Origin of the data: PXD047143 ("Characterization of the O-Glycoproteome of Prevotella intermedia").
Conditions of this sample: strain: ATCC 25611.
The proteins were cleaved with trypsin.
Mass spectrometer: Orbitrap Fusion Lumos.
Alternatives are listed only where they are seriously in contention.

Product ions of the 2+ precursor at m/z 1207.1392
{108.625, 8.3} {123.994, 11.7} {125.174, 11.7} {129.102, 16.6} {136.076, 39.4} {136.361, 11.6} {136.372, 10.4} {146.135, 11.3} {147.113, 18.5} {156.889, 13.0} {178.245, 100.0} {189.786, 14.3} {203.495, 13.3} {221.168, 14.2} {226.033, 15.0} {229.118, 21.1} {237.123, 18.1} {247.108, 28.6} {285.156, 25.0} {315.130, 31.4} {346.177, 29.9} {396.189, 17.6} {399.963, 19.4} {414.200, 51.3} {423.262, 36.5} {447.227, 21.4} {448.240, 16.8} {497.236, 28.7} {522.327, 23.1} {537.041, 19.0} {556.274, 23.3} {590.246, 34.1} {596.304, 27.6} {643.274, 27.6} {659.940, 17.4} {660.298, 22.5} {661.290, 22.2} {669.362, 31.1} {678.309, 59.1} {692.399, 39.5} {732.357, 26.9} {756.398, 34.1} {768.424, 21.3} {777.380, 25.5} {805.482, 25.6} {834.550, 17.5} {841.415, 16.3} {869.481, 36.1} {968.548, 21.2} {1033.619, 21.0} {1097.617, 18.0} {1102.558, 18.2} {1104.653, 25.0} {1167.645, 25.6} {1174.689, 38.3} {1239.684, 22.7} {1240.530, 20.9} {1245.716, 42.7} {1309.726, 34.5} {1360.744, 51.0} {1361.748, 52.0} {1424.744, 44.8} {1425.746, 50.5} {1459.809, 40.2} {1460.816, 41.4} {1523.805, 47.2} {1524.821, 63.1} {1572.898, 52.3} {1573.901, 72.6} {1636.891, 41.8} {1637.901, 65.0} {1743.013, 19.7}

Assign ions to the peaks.
1573.901  y15-CH4SO M+1
1637.901  y15 M+1
1524.821  y14 M+1
678.309  b6
1572.898  y15-CH4SO
1361.748  y13-CH4SO M+1
414.200  internal VENA
1360.744  y13-CH4SO
1425.746  y13 M+1
1523.805  y14
1424.744  y13
1245.716  y12-CH4SO
1636.891  y15
1460.816  y14-CH4SO M+1
1459.809  y14-CH4SO
692.399  y6-CH4SO
136.076  imm(Y)
1174.689  y11-CH4SO
423.262  y3
869.481  y7
1309.726  y12
590.246  b5-NH3
756.398  y6
315.130  internal ENA
669.362  y5
346.177  b3-H2O
247.108  b2-H2O
805.482  y7-CH4SO
1167.645  y10
777.380  b7
285.156  internal NAV
522.327  y4
660.298  b6-H2O
661.290  b6-NH3
447.227  internal VLSM[Oxidation]
968.548  y8
1743.013  y17-CH4SO
147.113  y1
237.123  a2
129.102  y1-H2O

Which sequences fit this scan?
YTVENAVLVDAAAQVLSM[Oxidation]VYLK
Confidence: 0.99